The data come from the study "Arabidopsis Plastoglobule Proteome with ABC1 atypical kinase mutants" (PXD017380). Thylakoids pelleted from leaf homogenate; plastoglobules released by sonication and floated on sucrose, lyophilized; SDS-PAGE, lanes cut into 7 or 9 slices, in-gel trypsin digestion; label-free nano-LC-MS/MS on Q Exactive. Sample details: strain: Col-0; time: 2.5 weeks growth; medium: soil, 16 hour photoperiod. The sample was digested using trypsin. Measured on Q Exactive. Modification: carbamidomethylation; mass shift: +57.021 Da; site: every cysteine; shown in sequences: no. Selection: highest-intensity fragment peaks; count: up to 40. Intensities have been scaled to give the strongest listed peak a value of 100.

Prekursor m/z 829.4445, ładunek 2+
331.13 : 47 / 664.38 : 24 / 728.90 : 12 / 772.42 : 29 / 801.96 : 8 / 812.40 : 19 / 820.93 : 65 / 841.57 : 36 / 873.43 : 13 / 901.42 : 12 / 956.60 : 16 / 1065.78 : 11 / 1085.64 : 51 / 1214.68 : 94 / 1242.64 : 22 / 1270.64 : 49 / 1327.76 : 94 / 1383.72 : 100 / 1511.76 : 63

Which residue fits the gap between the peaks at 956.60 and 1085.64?
The spacing of 129.04 matches glutamate (E), whose residue mass is 129.04.

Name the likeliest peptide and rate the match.
NSELEEDLRIALQK
Match confidence: 0.99

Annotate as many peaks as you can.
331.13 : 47 n/a / 664.38 : 24 y11++ / 728.90 : 12 y12++ / 772.42 : 29 y13++ / 801.96 : 8 n/a / 812.40 : 19 n/a / 820.93 : 65 prec-NH3++ / 841.57 : 36 y7+ / 873.43 : 13 n/a / 901.42 : 12 n/a / 956.60 : 16 y8+ / 1065.78 : 11 n/a / 1085.64 : 51 y9+ / 1214.68 : 94 y10+ / 1242.64 : 22 a11+ / 1270.64 : 49 b11+ / 1327.76 : 94 y11+ / 1383.72 : 100 b12+ / 1511.76 : 63 b13+

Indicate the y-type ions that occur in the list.
y7, y8, y9, y10, y11, y12 and y13.

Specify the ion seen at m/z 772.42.
Peak at m/z 772.42, assigned y13++: the last 13 residues (SELEEDLRIALQK), charge 2+.

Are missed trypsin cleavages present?
1 altogether: after R9.

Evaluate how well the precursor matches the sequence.
m/z calculated: 829.4414. Resulting error: +3.7 ppm.